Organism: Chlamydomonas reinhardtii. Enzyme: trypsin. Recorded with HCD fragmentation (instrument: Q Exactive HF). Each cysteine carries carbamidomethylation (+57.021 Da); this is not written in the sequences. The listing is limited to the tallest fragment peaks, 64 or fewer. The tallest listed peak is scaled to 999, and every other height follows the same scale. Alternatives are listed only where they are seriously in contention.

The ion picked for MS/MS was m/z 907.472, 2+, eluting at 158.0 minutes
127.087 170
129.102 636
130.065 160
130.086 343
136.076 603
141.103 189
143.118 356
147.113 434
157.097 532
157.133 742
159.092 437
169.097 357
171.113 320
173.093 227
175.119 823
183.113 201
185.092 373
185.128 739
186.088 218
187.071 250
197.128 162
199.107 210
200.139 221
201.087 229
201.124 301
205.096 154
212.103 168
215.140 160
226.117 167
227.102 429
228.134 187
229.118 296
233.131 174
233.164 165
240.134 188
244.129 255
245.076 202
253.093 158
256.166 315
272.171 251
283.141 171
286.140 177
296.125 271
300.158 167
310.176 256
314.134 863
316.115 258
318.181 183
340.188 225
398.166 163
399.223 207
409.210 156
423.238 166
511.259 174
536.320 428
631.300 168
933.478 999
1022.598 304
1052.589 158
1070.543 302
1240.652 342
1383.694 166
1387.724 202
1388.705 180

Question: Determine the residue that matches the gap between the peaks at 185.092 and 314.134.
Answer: Peak-to-peak difference 129.042; matches glutamate (E), residue mass 129.043.

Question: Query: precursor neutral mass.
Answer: It comes to 1812.929 Da, via (m/z − 1.00728) × 2.

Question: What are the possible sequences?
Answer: SPEIFGLHPNADITFR (confidence 0.99)

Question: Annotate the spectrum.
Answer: 933.478 = y8; 314.134 = b3; 175.119 = y1; 157.097 = a2; 536.320 = y4; 185.092 = b2; 1240.652 = y11; 1070.543 = y9; 296.125 = b3-H2O; 340.188 = internal PEI; 1387.724 = y12; 318.181 = internal IFG; 286.140 = a3; 283.141 = internal PNA; 631.300 = b6; 300.158 = internal ADI; 423.238 = y3; 398.166 = internal PNAD; 409.210 = b4-H2O

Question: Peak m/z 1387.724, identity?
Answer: mz=1387.724; ion=y12; description=the last 12 residues (FGLHPNADITFR), charge 1+